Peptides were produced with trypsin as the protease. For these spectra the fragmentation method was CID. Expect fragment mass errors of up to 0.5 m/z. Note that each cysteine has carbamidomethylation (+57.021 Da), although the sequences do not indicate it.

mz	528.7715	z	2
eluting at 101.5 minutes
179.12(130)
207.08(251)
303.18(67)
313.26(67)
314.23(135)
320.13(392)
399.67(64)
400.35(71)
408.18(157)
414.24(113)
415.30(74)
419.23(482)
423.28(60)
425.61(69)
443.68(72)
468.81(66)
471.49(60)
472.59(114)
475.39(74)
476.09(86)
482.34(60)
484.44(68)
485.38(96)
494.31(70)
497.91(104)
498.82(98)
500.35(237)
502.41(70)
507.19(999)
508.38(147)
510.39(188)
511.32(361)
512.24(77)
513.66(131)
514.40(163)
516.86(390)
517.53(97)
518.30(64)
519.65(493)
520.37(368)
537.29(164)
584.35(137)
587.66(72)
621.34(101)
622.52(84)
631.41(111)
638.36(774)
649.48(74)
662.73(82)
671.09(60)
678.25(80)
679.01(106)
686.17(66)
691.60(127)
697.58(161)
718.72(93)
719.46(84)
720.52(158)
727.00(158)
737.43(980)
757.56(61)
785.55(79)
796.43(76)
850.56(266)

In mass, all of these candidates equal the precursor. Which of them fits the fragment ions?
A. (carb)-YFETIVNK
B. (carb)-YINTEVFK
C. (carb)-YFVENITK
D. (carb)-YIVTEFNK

(carb)-YIVTEFNK, option D. The b and y ions that match come to 6 for A, 5 for B, 4 for C and 12 for D.

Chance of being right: 85%
Matched peaks:
m/z 179.12: a1
m/z 207.08: b1
m/z 303.18: b2-NH3
m/z 320.13: b2
m/z 408.18: y3
m/z 419.23: b3
m/z 502.41: b4-H2O
m/z 519.65: p-H2O++
m/z 537.29: y4
m/z 621.34: y5-NH3 or a5
m/z 631.41: b5-H2O
m/z 638.36: y5
m/z 649.48: b5
m/z 737.43: y6
m/z 796.43: b6
m/z 850.56: y7